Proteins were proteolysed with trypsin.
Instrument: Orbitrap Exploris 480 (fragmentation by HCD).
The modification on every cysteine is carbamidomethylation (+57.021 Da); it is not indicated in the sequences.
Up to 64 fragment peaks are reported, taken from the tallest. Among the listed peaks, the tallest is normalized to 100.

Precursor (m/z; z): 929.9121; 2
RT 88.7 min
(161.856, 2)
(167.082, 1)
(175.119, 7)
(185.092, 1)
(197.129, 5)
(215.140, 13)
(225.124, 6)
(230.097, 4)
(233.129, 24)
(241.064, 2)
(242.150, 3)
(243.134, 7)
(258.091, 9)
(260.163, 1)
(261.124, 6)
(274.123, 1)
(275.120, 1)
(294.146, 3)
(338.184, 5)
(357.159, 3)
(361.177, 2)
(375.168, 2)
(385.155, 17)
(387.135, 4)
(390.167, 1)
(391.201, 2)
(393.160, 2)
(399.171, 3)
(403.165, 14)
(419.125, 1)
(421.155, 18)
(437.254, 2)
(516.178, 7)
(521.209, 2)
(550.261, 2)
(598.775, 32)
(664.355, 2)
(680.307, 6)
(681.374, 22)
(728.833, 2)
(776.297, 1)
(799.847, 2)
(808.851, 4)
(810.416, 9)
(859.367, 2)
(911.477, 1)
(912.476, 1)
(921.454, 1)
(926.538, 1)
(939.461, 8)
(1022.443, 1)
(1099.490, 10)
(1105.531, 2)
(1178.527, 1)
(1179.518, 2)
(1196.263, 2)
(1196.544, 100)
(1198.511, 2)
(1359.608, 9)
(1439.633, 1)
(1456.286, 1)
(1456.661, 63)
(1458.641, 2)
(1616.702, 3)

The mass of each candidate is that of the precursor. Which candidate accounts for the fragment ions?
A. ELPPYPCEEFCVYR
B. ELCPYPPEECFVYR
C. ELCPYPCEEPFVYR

C fits best.

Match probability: 0.99
Assigned peaks: 175.119 -> y1, 215.140 -> a2, 225.124 -> b2-18, 230.097 -> int CP-28, 233.129 -> int PY-28, 243.134 -> b2, 258.091 -> int CP, 261.124 -> int PY, 274.123 -> int LC, 338.184 -> y2, 375.168 -> a3, 385.155 -> b3-18, 387.135 -> int PCE, 403.165 -> b3, 419.125 -> int CEE, 421.155 -> int CPY, 437.254 -> y3, 516.178 -> int PCEE, 598.775 -> y9^2, 680.307 -> y10^2, 681.374 -> y5, 728.833 -> y11^2, 776.297 -> int PYPCEE, 799.847 -> y12-18^2, 808.851 -> y12^2, 810.416 -> y6, 921.454 -> y7-18, 939.461 -> y7, 1099.490 -> y8, 1178.527 -> y9-18, 1179.518 -> y9-17, 1196.544 -> y9, 1359.608 -> y10, 1439.633 -> y11-17, 1456.661 -> y11, 1616.702 -> y12